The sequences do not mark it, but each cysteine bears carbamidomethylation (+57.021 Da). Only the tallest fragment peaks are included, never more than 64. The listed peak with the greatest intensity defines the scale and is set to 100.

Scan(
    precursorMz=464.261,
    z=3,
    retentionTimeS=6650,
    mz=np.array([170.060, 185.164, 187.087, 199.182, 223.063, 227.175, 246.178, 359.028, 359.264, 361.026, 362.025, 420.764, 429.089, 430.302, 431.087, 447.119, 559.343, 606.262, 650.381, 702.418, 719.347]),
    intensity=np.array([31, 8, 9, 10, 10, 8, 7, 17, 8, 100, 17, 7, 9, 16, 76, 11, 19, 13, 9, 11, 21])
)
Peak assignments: {"y_3": 359.264, "y_4": 430.302, "y_5": 559.343, "b_5": 606.262, "b_6": 719.347}
What it could be:
1. NYRGDLLEAVLK | 90%
Modifications: none
Molecular formula: C62H103N17O19
Calculated mass: 1389.7616 Da
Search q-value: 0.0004
Protein: Glutamine--fructose-6-phosphate aminotransferase [isomerizing] (glmS, O66648)
Species: Aquifex aeolicus
Observed mass: 1389.761 Da
Residues whose order the peaks leave open: N1-D5, V10-K12

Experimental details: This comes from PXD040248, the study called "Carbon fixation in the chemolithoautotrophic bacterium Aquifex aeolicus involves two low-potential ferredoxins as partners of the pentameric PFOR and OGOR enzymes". The biological material was derived from Aquifex aeolicus. Recorded for this sample: strain: VF5; material: cells; medium: SME mineral medium with H2/CO2 and thiosulfate; time: late exponential phase; extract: soluble fraction. Peptides were generated by digestion with trypsin. Instrument used: Q Exactive. Fragmentation used: HCD.